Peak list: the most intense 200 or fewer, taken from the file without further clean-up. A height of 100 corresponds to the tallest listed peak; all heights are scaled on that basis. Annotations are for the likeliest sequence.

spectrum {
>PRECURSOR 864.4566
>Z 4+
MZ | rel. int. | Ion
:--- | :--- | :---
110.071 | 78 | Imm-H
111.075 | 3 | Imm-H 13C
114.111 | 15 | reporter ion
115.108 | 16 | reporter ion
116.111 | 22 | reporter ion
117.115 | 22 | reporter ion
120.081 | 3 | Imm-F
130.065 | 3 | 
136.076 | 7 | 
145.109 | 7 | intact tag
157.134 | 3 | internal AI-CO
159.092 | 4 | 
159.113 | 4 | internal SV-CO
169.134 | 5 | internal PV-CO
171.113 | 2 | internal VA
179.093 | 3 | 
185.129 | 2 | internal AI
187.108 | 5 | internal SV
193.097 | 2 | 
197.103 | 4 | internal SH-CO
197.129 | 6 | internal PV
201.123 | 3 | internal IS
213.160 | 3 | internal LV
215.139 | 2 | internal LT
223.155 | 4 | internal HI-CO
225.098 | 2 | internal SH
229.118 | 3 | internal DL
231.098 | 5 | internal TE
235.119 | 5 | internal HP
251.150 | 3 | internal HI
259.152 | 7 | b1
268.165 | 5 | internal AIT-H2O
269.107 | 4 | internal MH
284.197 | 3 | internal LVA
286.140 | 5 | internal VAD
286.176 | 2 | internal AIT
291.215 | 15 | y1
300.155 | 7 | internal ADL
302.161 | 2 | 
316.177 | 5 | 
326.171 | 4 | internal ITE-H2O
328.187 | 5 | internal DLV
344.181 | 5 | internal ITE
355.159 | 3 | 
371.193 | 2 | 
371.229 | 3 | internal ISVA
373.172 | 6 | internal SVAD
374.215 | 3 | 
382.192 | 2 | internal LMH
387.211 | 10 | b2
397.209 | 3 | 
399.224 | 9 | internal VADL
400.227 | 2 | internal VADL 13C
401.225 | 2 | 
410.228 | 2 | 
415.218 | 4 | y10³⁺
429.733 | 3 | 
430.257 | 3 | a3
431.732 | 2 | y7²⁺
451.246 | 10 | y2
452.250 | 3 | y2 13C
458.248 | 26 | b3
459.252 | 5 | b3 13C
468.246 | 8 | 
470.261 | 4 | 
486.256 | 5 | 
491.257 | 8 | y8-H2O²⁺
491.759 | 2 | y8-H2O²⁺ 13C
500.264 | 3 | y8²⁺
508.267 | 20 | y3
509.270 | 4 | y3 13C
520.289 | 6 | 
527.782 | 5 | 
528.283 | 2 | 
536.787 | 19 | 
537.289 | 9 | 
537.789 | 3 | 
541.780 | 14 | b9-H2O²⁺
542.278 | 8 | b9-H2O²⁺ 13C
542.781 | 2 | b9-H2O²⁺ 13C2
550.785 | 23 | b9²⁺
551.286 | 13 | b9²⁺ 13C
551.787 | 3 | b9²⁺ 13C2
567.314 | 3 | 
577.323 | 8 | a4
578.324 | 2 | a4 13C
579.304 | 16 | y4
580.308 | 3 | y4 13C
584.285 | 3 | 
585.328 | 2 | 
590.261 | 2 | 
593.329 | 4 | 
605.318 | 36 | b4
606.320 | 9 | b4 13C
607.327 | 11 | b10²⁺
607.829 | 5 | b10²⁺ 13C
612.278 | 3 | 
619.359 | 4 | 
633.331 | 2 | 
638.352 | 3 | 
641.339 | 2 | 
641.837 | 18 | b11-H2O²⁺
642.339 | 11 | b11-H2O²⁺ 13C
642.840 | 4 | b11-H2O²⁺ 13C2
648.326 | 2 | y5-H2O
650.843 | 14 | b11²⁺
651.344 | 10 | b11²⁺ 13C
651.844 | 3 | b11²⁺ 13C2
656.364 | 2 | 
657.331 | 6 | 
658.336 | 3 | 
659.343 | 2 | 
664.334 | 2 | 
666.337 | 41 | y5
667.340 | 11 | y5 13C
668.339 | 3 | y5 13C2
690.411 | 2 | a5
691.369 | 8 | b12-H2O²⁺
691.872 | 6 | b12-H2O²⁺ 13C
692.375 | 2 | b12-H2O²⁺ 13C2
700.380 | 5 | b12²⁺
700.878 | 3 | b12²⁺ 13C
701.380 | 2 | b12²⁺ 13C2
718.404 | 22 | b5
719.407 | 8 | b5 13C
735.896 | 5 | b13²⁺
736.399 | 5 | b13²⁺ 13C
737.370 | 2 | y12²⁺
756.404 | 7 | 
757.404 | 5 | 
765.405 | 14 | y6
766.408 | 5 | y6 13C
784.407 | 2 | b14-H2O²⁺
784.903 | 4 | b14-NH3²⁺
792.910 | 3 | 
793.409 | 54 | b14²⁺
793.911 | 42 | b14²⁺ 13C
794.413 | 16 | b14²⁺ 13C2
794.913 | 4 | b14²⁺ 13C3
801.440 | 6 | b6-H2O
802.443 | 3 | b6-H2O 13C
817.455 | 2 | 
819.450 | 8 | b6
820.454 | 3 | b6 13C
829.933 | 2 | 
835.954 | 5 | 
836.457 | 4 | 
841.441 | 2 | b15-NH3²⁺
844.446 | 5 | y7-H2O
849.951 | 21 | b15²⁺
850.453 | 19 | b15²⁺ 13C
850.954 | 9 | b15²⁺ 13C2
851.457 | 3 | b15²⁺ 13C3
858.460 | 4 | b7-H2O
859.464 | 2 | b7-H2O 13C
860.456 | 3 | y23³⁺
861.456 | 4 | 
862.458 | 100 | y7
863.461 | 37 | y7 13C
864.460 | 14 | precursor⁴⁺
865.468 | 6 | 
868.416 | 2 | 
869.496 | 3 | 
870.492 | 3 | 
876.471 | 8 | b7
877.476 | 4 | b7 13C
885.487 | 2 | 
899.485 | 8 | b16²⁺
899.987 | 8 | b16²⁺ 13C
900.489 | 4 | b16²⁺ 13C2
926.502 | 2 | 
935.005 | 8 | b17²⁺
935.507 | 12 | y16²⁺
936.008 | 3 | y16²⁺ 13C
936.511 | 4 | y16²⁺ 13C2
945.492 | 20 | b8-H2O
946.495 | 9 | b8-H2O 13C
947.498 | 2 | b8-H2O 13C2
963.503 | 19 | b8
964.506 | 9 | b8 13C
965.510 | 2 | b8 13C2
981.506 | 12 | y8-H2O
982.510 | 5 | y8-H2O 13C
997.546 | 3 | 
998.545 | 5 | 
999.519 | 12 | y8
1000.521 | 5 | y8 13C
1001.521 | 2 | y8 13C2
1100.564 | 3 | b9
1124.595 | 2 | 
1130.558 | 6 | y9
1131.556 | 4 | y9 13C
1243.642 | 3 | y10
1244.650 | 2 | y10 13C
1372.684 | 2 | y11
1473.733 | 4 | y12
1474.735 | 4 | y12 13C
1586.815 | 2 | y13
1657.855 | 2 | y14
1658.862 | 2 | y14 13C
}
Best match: [iTRAQ4plex]-NQAFLTGSHISVADLVAITELMHPVSAGC[Carbamidomethyl]K[iTRAQ4plex] (confidence 99%)
PTMs: an iTRAQ 4-plex tag on the N-terminus, carbamidomethylation on C29 and an iTRAQ 4-plex tag on K30
Calculated monoisotopic mass: 3453.7992 Da
Share of listed intensity explained: 86%
Bonds covered: 29 of 29
From protein: Glutathione S-transferase theta-3 (Gstt3, Q99L20)
Protein's organism: Mus musculus
Neutral mass: 3453.797 Da

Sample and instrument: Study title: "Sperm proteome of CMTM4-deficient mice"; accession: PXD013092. The sample comes from Mus musculus. Sample conditions: material: sperm; itraq mix: Cmtm4 knockout and wild type. Enzyme used for proteolysis: trypsin. Instrument = Q Exactive.